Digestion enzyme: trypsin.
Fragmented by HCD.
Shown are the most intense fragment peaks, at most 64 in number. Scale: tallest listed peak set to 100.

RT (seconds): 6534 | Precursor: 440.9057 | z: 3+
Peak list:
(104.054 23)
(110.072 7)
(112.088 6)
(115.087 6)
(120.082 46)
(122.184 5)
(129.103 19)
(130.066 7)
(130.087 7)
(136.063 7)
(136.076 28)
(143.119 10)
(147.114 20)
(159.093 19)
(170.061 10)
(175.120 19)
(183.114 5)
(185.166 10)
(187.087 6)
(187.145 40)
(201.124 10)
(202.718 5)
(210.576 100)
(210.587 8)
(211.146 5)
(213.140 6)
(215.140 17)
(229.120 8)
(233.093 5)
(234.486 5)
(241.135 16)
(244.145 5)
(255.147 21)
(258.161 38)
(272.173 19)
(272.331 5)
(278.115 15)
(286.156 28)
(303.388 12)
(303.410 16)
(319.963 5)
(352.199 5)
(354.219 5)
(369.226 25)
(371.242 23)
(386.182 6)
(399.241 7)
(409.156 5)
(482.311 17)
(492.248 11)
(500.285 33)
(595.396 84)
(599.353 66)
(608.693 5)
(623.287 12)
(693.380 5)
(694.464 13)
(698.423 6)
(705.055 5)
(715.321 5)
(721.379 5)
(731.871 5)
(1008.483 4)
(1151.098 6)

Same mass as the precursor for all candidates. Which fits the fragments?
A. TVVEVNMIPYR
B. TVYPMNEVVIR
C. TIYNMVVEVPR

C
Matched fragment ions of the b and y series: 2 for A, 2 for B and 9 for C.

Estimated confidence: high, 99%
Interpreted peaks: 599.353 is y5, 187.145 is a2, 500.285 is y4, 136.076 is immonium Y, 371.242 is y3, 104.054 is immonium M, 255.147 is y2-NH3, 175.120 is y1, 272.173 is y2, 215.140 is b2, 623.287 is b5, 492.248 is b4, 698.423 is y6, 112.088 is immonium R-NH3, 409.156 is int(YNM), 354.219 is y3-NH3
Another precursor seems to contribute: WVLLPPR, charge 2, m/z 440.78; its peaks: 286.156 is b2, 369.226 is y3, 399.241 is b3, 482.311 is y4, 595.396 is y5, 694.464 is y6